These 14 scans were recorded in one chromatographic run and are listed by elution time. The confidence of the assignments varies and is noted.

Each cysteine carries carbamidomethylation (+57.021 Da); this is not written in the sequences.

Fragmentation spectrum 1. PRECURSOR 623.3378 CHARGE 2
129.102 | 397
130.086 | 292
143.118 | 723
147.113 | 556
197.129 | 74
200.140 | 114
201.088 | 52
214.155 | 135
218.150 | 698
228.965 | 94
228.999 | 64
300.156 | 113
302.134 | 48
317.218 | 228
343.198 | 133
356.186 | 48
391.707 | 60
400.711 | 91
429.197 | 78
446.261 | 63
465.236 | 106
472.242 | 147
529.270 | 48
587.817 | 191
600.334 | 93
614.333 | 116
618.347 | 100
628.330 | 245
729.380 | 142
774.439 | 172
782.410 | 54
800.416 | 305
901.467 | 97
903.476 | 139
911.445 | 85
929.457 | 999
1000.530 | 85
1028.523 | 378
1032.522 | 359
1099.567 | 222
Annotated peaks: none made
Best candidate: no reliable match

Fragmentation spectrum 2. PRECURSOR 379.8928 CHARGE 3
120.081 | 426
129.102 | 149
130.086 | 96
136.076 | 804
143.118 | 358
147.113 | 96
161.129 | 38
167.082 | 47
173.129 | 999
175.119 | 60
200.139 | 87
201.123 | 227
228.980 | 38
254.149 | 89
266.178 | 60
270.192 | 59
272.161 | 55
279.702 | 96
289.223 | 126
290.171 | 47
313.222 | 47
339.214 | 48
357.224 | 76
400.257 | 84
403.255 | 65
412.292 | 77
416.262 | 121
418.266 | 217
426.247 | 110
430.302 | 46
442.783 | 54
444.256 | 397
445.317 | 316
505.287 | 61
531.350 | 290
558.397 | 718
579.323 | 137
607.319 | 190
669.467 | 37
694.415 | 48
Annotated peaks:
  147.113 y1 +K
  289.223 y2 +K(me)
  418.266 y3 +E
  531.350 y4 +L
  266.178 y4++
  694.415 y5 +Y
  270.192 b2 +RL
  357.224 b3 +S
  444.256 b4 +S
  607.319 b5 +Y
  129.102 y1-H2O
  130.086 y1-NH3
  400.257 y3-H2O
  201.123 y3-NH3++
  339.214 b3-H2O
  426.247 b4-H2O
  416.262 a4
  579.323 a5
  254.149 int(EK(me)-H2O)
  272.161 int(EK(me))
  136.076 imm(Y)
Best candidate: RLSSYLEK(me)K [good]
Backbone bonds with an ion: 7 of 8

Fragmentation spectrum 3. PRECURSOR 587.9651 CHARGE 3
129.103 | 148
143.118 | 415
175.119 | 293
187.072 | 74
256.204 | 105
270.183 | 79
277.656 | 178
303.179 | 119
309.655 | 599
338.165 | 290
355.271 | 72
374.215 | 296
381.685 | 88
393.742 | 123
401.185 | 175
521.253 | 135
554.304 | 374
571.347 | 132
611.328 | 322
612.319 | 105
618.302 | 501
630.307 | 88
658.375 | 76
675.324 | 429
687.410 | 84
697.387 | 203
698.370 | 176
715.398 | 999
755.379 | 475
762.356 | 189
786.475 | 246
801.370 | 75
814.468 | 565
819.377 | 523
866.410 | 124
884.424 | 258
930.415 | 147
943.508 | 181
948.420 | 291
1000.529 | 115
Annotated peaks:
  175.119 y1 +R
  303.179 y2 +Q
  374.215 y3 +A
  521.253 y4 +M(ox)
  618.302 y5 +P
  309.655 y5++
  675.324 y6 +G
  338.165 y6++
  762.356 y7 +S
  381.685 y7++
  819.377 y8 +G
  948.420 y9 +E
  256.204 b2 +IK(me)
  355.271 b3 +V
  571.347 b5 +SE
  658.375 b6 +S
  715.398 b7 +G
  814.468 b8 +V
  943.508 b9 +E
  1000.529 b10 +G
  554.304 y5-CH4SO
  277.656 y5-CH4SO++
  611.328 y6-CH4SO
  755.379 y8-CH4SO
  801.370 y8-H2O
  401.185 y8-H2O++
  884.424 y9-CH4SO
  930.415 y9-H2O
  697.387 b7-H2O
  698.370 b7-NH3
  612.319 b13-H2O++
  786.475 a8
  187.072 int(EG)
Best candidate: IK(me)VSESGVEGSGPM(ox)AQR [good]
Backbone bonds with an ion: 14 of 16

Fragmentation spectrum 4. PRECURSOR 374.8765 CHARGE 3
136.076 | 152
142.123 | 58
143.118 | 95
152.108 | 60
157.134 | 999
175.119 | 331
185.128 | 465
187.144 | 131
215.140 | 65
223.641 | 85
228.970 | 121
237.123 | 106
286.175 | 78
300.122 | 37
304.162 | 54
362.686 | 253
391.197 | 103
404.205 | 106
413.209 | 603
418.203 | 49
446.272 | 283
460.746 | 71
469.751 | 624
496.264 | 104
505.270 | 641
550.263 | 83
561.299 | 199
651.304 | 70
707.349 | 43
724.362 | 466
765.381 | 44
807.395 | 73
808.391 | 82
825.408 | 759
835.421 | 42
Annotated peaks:
  175.119 y1 +R
  304.162 y2 +E
  446.272 y3 +K(me)
  223.641 y3++
  561.299 y4 +D
  724.362 y5 +Y
  362.686 y5++
  825.408 y6 +T
  413.209 y6++
  469.751 y7++ +L
  505.270 y8++ +A
  185.128 b2 +IA
  807.395 y6-H2O
  808.391 y6-NH3
  404.205 y6-H2O++
  460.746 y7-H2O++
  496.264 y8-H2O++
  157.134 a2
  187.144 int(LT-CO)
  215.140 int(LT)
  286.175 int(ALT)
  136.076 imm(Y)
Best candidate: IALTYDK(me)ER [good]
Backbone bonds with an ion: 8 of 8

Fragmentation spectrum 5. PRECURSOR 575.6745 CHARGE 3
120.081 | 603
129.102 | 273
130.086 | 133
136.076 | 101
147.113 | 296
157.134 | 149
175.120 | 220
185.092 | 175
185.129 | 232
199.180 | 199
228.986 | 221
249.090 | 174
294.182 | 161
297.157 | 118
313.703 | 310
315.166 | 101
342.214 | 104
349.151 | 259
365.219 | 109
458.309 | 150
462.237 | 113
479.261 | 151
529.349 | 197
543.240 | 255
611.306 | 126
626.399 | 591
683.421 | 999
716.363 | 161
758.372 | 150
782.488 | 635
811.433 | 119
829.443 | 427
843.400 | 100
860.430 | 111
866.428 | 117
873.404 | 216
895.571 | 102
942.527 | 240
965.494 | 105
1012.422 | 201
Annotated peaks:
  175.120 y1 +R
  458.309 y4 +AIV
  529.349 y5 +A
  626.399 y6 +P
  313.703 y6++
  683.421 y7 +G
  342.214 y7++
  782.488 y8 +V
  895.571 y9 +I
  315.166 b7++
  716.363 b8 +S
  829.443 b9 +L
  942.527 b10 +I
  811.433 b9-H2O
  157.134 int(AI-CO)
  185.129 int(AI)
  297.157 int(GPAA)
Best candidate: SKGVGEASLIVGPAAIVR with an M+1 precursor [firm]
Backbone bonds with an ion: 9 of 17

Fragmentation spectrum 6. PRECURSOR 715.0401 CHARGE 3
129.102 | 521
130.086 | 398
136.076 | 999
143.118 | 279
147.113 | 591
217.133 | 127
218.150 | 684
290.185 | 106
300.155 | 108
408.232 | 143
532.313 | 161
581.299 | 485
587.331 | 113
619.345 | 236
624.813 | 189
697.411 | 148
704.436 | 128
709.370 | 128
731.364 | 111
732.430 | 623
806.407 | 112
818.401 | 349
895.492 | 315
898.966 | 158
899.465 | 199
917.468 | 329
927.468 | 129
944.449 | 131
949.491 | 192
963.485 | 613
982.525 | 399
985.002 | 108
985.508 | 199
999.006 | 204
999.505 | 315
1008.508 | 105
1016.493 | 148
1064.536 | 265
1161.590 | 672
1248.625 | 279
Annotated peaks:
  147.113 y1 +K
  218.150 y2 +A
  818.401 y7
  917.468 y8 +V
  1064.536 y9 +F
  1161.590 y10 +P
  581.299 y10++
  1248.625 y11 +S
  624.813 y11++
  806.407 y14++ +SLY
  927.468 y16++ +LE
  290.185 b2 +K(me)F
  532.313 b4 +LE
  619.345 b5 +S
  732.430 b6 +L
  895.492 b7 +Y
  982.525 b8 +S
  898.966 b15++
  963.485 b16++ +E
  999.006 b17++ +A
  129.102 y1-H2O
  130.086 y1-NH3
  899.465 y8-H2O
  704.436 a6
  709.370 parent-NH3+++
  136.076 imm(Y)
  999.505 b17++ isotope
Best candidate: K(me)FLESLYSPFVGREEEAK [good]
Backbone bonds with an ion: 12 of 17

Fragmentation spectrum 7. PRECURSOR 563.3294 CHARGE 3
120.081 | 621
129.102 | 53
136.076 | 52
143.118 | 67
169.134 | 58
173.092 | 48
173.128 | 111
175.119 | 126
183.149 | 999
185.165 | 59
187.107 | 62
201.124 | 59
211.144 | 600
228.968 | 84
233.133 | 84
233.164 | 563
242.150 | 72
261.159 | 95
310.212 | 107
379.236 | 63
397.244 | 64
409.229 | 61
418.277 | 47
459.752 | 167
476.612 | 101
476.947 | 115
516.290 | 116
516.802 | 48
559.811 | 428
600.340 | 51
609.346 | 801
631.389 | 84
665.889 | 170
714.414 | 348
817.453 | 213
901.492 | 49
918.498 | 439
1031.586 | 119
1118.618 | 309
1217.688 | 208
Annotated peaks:
  175.119 y1 +R
  418.277 y3 +TK(me)
  631.389 y5 +NV
  817.453 y7 +GE
  409.229 y7++
  918.498 y8 +T
  459.752 y8++
  1031.586 y9 +I
  516.290 y9++
  1118.618 y10 +S
  559.811 y10++
  1217.688 y11 +V
  609.346 y11++
  665.889 y12++ +I
  714.414 y13++ +P
  476.612 y13+++
  261.159 b2 +FI
  600.340 y11-H2O++
  233.164 a2
  173.128 int(SI-CO)
  183.149 int(IP-CO)
  187.107 int(VS)
  201.124 int(SI)
  211.144 int(IP)
  310.212 int(PIV)
  397.244 int(PIVS)
  120.081 imm(F)
  476.947 y13+++ isotope
Best candidate: FIPIVSITGENVTK(me)R [good]
Backbone bonds with an ion: 10 of 14

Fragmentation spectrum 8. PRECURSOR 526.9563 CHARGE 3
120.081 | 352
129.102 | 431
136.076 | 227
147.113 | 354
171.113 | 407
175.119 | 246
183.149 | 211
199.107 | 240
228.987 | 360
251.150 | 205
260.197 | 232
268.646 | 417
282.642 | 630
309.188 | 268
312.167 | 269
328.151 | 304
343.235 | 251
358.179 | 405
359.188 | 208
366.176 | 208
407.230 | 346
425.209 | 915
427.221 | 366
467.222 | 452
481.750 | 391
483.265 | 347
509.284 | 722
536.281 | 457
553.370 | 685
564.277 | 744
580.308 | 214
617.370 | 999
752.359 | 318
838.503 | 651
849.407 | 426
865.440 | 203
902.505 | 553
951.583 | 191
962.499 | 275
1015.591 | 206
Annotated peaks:
  147.113 y1 +K
  260.197 y2 +L
  407.230 y3 +M(ox)
  617.370 y5 +PI
  309.188 y5++
  902.505 y8 +GDI
  1015.591 y9 +I
  199.107 b2 +PT
  328.151 b3 +E
  427.221 b4 +V
  564.277 b5 +H
  282.642 b5++
  849.407 b8 +IGD
  425.209 b8++
  962.499 b9 +I
  481.750 b9++
  129.102 y1-H2O
  343.235 y3-CH4SO
  553.370 y5-CH4SO
  838.503 y8-CH4SO
  951.583 y9-CH4SO
  171.113 a2
  536.281 a5
  251.150 int(HI)
  358.179 int(PIM(ox))
  366.176 int(EVH)
  467.222 int(TEVH)
Best candidate: PTEVHIGDIPIM(ox)LK [firm]
Backbone bonds with an ion: 10 of 13

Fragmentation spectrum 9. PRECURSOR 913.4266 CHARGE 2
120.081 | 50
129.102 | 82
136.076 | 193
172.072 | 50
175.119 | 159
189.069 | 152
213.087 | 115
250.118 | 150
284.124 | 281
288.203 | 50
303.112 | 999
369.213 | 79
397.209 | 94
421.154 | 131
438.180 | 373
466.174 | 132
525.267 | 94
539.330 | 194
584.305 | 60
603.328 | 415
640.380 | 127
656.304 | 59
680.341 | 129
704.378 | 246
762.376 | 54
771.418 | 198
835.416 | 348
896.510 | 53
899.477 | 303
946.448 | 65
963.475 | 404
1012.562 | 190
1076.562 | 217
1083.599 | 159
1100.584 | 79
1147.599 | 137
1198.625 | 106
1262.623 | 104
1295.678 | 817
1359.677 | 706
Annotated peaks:
  175.119 y1 +R
  288.203 y2 +L
  603.328 y5 +PAM(ox)
  704.378 y6 +T
  835.416 y7 +M
  963.475 y8 +Q
  1076.562 y9 +L
  1147.599 y10 +A
  1262.623 y11 +D
  1359.677 y12 +P
  680.341 y12++
  189.069 b2 +MG
  303.112 b3 +N
  466.174 b4 +Y
  539.330 y5-CH4SO
  640.380 y6-CH4SO
  771.418 y7-CH4SO
  899.477 y8-CH4SO
  946.448 y8-NH3
  1012.562 y9-CH4SO
  1083.599 y10-CH4SO
  1198.625 y11-CH4SO
  1295.678 y12-CH4SO
  438.180 a4
  172.072 int(GN)
  213.087 int(PD)
  284.124 int(PDA)
  397.209 int(PDAL)
  525.267 int(PDALQ)
  656.304 int(PDALQM)
  136.076 imm(Y)
Best candidate: MGNYPDALQMTPAM(ox)LR with an M+1 precursor [good]; or MGNYPDALQMTP(ox)AMLR with an M+1 precursor [speculative]
Backbone bonds with an ion: 12 of 15

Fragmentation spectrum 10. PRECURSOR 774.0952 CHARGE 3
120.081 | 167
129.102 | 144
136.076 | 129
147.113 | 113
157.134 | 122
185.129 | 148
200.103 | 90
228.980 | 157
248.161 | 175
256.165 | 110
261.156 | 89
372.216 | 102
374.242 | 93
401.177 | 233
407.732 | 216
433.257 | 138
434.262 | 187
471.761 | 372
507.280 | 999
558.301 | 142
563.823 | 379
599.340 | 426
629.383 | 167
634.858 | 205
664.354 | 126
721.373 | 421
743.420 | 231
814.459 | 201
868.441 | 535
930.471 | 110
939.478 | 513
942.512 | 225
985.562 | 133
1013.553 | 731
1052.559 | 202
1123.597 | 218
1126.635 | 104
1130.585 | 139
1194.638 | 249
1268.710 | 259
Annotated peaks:
  147.113 y1 +K
  248.161 y2 +T
  434.262 y4 +SV
  664.354 y6 +TE
  721.373 y7 +G
  868.441 y8 +F
  939.478 y9 +A
  1052.559 y10 +L
  1123.597 y11 +A
  1194.638 y12 +A
  433.257 b3 +R(me)VY
  629.383 b5 +PV
  743.420 b7 +GG
  372.216 b7++
  814.459 b8 +A
  407.732 b8++
  942.512 b9 +Q
  471.761 b9++
  1013.553 b10 +A
  507.280 b10++
  1126.635 b11 +I
  563.823 b11++
  599.340 b12++ +A
  1268.710 b13 +A
  634.858 b13++
  129.102 y1-H2O
  985.562 a10
  157.134 int(AI-CO)
  185.129 int(AI)
  200.103 int(AQ)
  256.165 int(AIA)
  120.081 imm(F)
  136.076 imm(Y)
Best candidate: R(me)VYPVGGAQAIAALAFGTESVTK [good]
Backbone bonds with an ion: 16 of 22

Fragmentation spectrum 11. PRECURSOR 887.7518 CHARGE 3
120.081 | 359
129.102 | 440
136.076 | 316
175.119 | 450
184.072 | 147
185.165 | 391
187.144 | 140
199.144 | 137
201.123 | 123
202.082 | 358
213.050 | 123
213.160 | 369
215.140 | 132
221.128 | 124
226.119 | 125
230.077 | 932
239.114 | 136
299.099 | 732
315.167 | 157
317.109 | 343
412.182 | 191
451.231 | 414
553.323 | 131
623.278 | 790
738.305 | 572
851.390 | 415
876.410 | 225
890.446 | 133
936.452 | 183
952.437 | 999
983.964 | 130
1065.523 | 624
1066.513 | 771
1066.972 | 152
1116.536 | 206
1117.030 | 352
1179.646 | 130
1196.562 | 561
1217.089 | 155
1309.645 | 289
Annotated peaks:
  175.119 y1 +R
  451.231 y3 +FE
  226.119 y3++
  623.278 y5 +GD
  738.305 y6 +D
  851.390 y7 +L
  952.437 y8 +T
  1065.523 y9 +I
  1196.562 y10 +M
  1309.645 y11 +L
  230.077 b2 +ND
  317.109 b3 +S
  213.050 b2-NH3
  299.099 b3-H2O
  412.182 b4-H2O
  202.082 a2
  187.144 int(LT-CO)
  201.123 int(SL)
  215.140 int(LT)
  120.081 imm(F)
Best candidate: NDSLTFQSGEDRLMITLDGDFER with an M+2 precursor [firm]
Backbone bonds with an ion: 11 of 22

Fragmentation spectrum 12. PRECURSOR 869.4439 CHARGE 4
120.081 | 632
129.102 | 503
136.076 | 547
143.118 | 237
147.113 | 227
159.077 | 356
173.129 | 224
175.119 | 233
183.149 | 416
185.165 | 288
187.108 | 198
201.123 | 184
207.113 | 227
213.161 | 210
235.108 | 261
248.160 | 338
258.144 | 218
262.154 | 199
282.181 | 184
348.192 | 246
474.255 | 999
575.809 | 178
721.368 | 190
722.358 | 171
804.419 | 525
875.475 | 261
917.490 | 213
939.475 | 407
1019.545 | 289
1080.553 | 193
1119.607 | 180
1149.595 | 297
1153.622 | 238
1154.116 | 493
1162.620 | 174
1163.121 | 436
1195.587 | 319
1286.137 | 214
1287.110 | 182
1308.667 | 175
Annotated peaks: none made
Best candidate: no reliable match

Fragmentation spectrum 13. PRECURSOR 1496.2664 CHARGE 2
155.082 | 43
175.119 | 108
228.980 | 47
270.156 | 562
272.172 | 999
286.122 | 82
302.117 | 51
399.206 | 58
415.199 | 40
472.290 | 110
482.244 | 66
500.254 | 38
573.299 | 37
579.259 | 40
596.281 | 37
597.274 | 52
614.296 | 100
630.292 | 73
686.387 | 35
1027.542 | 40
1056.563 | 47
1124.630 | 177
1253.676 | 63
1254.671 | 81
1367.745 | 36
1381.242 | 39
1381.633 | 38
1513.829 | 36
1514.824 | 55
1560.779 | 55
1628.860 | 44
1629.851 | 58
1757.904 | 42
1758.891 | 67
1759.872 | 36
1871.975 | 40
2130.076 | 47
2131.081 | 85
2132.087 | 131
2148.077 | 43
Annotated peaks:
  175.119 y1 +R
  272.172 y2 +P
  573.299 y5 +VSD
  686.387 y6 +L
  1124.630 y10
  1253.676 y11 +E
  1513.829 y13 +FI
  1628.860 y14 +D
  1757.904 y15 +E
  2131.081 y18 +PYL
  155.082 int(PG)
  286.122 int(PGM)
  399.206 int(PGML)
  500.254 int(PGMLT)
  614.296 int(PGMLTN)
  1254.671 y11 isotope
  1514.824 y13 isotope
  1629.851 y14 isotope
  2132.087 y18 isotope
Best candidate: M(ox)VPGMLTNPYLEDFIEPEVLLVSDPR with an M+1 precursor [tentative]; or MVPGM(ox)LTNPYLEDFIEPEVLLVSDPR with an M+1 precursor [speculative]; or MVP(ox)GMLTNPYLEDFIEPEVLLVSDPR with an M+1 precursor [speculative]

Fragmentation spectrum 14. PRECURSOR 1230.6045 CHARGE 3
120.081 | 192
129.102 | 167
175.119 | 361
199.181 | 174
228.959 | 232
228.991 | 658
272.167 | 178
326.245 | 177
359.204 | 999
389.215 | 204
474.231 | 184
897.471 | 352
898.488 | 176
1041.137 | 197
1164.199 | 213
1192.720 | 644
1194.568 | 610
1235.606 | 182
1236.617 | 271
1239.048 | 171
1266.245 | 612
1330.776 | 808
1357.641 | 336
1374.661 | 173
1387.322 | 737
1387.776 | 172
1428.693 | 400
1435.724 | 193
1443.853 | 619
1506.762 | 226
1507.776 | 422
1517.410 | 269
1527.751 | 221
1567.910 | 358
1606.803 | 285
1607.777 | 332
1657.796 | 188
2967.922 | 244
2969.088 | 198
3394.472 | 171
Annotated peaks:
  175.119 y1 +R
  359.204 y3 +PS
  474.231 y4 +D
  1194.568 y11
  1357.641 y12 +Y
  1428.693 y13 +A
  1527.751 y14 +V
  897.471 b8
  120.081 imm(F)
Best candidate: EVGYIVHVYTEVDGTVTGIEVAYGNTFSTLDPSR with an M+1 precursor [tentative]

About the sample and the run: Enzymatic digestion was performed using trypsin. Instrument: Orbitrap Exploris 480; fragmentation: HCD.